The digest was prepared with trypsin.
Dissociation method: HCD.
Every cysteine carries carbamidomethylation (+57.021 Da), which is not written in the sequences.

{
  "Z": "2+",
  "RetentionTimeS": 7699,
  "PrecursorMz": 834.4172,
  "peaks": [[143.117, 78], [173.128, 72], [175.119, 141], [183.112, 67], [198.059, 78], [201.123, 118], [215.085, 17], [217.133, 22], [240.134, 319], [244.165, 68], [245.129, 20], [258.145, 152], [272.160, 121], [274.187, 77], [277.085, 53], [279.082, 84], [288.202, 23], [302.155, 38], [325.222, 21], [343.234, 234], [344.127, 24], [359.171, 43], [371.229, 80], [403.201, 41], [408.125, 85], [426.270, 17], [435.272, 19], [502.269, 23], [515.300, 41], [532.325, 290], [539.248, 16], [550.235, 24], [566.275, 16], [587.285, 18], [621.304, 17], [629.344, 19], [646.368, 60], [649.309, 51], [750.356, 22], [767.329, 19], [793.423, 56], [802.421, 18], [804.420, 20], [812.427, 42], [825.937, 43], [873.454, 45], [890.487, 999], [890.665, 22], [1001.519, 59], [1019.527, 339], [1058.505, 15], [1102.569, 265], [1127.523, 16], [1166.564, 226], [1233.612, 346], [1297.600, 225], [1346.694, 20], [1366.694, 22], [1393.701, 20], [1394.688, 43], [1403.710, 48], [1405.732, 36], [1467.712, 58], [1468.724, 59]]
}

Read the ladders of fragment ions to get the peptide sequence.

Precursor at m/z 834.4172 and 2+, hence neutral mass 1666.820 Da.

y-ion series, C-terminus onward, starting at 19.018 (water plus a proton):
y1 175.119: +156.101 = R
y2 288.202: +113.083 = L/I
y3 435.272: +147.070 = F
y4 532.325: +97.053 = P
y5 646.368: +114.043 = N
y7 890.487: +244.119 = a gap that fits F + P, or L/I + M (order open)
y8 1019.527: +129.040 = E
y9 1166.564: +147.037 = M(+15.99)
y10 1297.600: +131.036 = M
y12 1467.712: +170.112 = a gap that fits A + V, or G + L/I (order open)
Step from the final y ion to the whole peptide (MH+): 200.12 = a gap that fits L/I + S, or T + V (order open)

b series, reading in from the N-terminus, initial value a proton (1.007):
b2 201.123: +200.116 = a gap that fits L/I + S, or T + V (order open)
b3 258.145: +57.022 = G
b4 371.229: +113.084 = L/I
b5 502.269: +131.040 = M
b6 649.309: +147.040 = M(+15.99)

So far the sequence reads [200.116]GLMM[+15.9949]E[244.119]NPFLR, with masses in place of the unread parts. L is written for L/I.

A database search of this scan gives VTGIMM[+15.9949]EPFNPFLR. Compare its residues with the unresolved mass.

- VT: calculated 200.116, observed 200.116
- PF: calculated 244.121, observed 244.119
The whole peptide comes to 1666.821 Da, against 1666.820 measured.

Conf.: confident
Matched peaks:
* 173.128 = a2
* 175.119 = y1
* 183.112 = b2-H2O
* 201.123 = b2
* 217.133 = internal PF-CO
* 240.134 = b3-H2O
* 245.129 = internal PF
* 258.145 = b3
* 272.160 = internal TGI
* 277.085 = internal M[+15.9949]E
* 279.082 = internal MM[+15.9949]
* 288.202 = y2
* 302.155 = internal GIM
* 343.234 = a4
* 359.171 = internal PFN
* 371.229 = b4
* 403.201 = internal TGIM
* 408.125 = internal MM[+15.9949]E
* 435.272 = y3
* 502.269 = b5
* 515.300 = y4-NH3
* 532.325 = y4
* 629.344 = y5-NH3
* 646.368 = y5
* 649.309 = b6
* 802.421 = parent-CH4SO++
* 873.454 = y7-NH3
* 890.487 = y7
* 1001.519 = y8-H2O
* 1019.527 = y8
* 1102.569 = y9-CH4SO
* 1166.564 = y9
* 1233.612 = y10-CH4SO
* 1297.600 = y10
* 1346.694 = y11-CH4SO
* 1403.710 = y12-CH4SO
* 1467.712 = y12
* 1468.724 = y12 iso1